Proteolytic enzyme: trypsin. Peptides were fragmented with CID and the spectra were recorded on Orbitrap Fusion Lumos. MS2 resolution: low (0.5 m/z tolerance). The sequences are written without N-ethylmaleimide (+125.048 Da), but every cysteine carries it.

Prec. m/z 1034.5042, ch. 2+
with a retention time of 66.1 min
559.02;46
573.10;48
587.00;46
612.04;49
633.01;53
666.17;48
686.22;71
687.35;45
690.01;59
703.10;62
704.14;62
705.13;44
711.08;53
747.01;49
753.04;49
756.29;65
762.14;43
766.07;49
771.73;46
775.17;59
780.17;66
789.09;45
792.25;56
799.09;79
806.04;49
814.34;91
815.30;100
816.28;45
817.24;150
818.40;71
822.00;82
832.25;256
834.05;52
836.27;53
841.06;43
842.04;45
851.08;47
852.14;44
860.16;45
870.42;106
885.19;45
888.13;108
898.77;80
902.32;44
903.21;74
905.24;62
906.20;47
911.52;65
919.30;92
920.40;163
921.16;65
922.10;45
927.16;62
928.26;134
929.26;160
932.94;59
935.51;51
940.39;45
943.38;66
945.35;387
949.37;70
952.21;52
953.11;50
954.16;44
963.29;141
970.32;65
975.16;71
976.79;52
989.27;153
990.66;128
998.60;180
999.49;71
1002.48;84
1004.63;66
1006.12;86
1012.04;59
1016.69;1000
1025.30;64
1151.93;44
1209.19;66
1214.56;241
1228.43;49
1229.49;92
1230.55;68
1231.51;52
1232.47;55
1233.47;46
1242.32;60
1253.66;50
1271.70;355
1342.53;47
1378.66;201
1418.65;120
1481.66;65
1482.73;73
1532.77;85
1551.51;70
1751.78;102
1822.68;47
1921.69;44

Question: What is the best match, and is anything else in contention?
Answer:
1. GITYTNFGPGMSMGHTVAVK 99%

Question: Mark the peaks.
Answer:
- 1271.70: y13
- 1214.56: y12
- 817.24: y16^2
- 1418.65: y14
- 1751.78: b17
- 1006.12: y19^2
- 1532.77: y15
- 898.77: y17^2
- 911.52: y9-H2O
- 836.27: b8-H2O
- 1253.66: y13-H2O

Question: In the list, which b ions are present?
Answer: b17.